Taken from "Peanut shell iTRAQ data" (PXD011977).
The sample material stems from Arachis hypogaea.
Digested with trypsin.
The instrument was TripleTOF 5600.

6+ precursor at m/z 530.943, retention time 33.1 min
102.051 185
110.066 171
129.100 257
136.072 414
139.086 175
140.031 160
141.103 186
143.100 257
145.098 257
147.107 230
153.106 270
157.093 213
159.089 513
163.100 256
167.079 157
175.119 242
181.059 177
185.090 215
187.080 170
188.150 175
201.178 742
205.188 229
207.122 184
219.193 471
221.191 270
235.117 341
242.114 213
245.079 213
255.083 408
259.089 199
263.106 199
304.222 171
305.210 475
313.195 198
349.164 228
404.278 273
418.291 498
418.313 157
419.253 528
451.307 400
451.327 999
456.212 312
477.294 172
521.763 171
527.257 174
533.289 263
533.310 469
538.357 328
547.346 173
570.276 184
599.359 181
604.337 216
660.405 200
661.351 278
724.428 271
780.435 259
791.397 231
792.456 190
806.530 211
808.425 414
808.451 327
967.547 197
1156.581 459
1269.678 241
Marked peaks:
ion	m/z
y2 +SK(+304.21)	538.357
y4 +DA	724.428
y7 +SGV	967.547
b1 +(+304.21)-N	419.253
b2 +N	533.289
b3 +A	604.337
b4 +G	661.351
b5 +F	808.425
b7++ +PH	521.763
b8 +N	1156.581
b9 +I	1269.678
b5-NH3	791.397
b8-NH3++	570.276
a5	780.435
internal PSG	242.114
internal PHN	349.164
internal PSGVD	456.212
Top candidate: (+304.21)-NNAGFPHNIVFDEDEIPSGVDASK(+304.21)
How sure: fairly confident, 90%
Molecular formula: C126[13C]14H214N36[15N]2O46 | Observed mass: 3179.614 Da | Stretches of unproven order: P6-H7, V10-P17, S18-V20, D21-A22, S23-K24